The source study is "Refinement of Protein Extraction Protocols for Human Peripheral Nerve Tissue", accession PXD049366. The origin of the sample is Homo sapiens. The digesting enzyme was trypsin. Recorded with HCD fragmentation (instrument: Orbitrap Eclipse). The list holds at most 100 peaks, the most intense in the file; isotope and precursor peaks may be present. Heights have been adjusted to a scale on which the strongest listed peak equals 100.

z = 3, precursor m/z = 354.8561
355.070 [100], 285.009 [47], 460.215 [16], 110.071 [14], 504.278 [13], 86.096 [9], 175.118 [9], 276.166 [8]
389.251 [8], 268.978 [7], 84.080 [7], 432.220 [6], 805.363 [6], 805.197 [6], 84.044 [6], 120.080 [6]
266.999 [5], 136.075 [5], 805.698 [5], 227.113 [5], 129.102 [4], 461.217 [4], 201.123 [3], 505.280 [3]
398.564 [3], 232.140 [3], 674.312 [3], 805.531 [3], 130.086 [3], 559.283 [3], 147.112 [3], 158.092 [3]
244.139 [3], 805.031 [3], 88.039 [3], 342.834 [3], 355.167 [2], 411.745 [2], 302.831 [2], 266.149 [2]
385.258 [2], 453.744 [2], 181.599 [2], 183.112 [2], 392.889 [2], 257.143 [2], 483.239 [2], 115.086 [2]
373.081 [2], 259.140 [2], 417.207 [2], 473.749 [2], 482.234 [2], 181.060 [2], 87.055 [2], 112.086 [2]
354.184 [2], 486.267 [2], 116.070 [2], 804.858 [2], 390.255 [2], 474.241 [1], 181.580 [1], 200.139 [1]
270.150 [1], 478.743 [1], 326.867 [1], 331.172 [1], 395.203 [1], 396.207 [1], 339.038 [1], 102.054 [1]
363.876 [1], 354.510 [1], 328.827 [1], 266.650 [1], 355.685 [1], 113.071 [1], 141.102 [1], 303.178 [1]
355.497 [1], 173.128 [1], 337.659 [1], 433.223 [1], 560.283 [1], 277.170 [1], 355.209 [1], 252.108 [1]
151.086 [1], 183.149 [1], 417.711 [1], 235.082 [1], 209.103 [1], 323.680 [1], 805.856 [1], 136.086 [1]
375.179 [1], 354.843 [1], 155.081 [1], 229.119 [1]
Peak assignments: y1 = 175.118, y2 = 276.166, y3 = 389.251, y4 = 504.278, b2 = 244.139, b3 = 331.172, b4 = 460.215, b5 = 559.283, b6 = 674.312, b6^2 = 337.659, y1-NH3 = 158.092, y2-NH3 = 259.140, y4-H2O = 486.267, b2-NH3 = 227.113, a3 = 303.178, a4 = 432.220, imm E-H2O = 84.044, imm L/I = 86.096, imm D = 88.039, imm E = 102.054, imm R-NH3 = 112.086, y2+i = 277.170, y3+i = 390.255, a4+i = 433.223, b4+i = 461.217, y4+i = 505.280, b5+i = 560.283
Likeliest peptide: SRSEVDLTR
Assignment confidence: 99%
Calculated monoisotopic mass: 1061.5465 Da; Precursor error: -0.1 ppm; Matched intensity: 27%; Cleavages seen: 7 of 8; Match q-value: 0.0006; Protein match: GMP reductase 2 (GMPR2, Q9P2T1); Species: Homo sapiens; Neutral mass: 1061.546 Da; Order not fixed by the main ion series: S1-R2